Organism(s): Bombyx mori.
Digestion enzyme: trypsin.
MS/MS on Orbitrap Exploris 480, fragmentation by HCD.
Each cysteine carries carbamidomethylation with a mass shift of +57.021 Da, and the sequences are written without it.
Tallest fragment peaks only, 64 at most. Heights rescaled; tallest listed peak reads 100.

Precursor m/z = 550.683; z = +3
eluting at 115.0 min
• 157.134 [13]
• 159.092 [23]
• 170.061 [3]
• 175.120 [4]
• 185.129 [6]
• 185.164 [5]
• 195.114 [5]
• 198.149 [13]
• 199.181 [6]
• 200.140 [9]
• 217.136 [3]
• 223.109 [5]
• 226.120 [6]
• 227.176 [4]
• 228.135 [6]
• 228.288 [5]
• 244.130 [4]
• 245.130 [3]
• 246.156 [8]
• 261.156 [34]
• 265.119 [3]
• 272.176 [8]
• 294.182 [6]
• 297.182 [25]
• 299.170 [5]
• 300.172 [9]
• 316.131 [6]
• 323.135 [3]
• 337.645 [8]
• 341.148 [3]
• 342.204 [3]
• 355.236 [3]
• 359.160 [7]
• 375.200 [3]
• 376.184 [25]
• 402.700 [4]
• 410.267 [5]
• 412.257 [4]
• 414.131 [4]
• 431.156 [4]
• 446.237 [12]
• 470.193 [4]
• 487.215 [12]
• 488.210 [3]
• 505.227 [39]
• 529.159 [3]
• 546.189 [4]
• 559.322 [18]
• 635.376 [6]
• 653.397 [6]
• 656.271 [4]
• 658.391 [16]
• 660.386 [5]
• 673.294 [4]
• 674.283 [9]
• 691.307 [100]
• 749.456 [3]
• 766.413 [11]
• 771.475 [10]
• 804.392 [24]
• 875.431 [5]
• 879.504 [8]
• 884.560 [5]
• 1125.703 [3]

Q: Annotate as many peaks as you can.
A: 175.12 = y1+, 200.14 = a2+, 228.14 = b2+, 246.16 = y2+, 299.17 = b3+, 375.20 = y3+, 412.26 = b4+, 446.24 = y4+, 559.32 = y5+, 653.40 = b7+, 658.39 = y6+, 749.46 = b8-NH3+, 771.48 = y7+, 884.56 = y8+, 1125.70 = y11+

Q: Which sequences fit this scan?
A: NLALIGALLLVLAEAR
Confidence: secure, 99%